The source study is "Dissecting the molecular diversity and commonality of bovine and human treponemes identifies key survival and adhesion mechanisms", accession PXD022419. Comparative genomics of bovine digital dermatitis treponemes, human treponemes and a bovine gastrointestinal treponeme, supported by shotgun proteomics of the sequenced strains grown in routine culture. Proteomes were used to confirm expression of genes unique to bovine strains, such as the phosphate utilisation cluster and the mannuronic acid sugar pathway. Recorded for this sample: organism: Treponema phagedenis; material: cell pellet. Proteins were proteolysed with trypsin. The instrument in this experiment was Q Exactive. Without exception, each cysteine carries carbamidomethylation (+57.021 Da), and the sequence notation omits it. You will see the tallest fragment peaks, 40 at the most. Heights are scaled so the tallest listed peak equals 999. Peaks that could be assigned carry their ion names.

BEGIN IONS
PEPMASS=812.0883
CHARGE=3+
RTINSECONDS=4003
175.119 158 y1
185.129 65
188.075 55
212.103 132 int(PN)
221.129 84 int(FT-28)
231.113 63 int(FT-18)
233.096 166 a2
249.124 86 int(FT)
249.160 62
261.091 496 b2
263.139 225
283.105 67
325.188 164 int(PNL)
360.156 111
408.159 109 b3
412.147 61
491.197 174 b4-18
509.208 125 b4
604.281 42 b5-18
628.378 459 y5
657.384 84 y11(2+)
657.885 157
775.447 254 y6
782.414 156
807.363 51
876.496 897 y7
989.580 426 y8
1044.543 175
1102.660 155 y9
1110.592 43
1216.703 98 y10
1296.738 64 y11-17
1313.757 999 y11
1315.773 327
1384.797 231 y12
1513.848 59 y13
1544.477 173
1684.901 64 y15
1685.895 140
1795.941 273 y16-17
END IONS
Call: MEFTIQGNEAPNLITFPLKDR
Probability: 0.99
Modifications: none
Molecular formula: C109H172N28O33S
Protein match: DUF1926 domain-containing protein (FUT82_15495, A0A0B7GZ55)
Observed mass: 2433.243 Da
Order not fixed by the main ion series: M1-E2, I5-Q6, G7-N8, P17-D20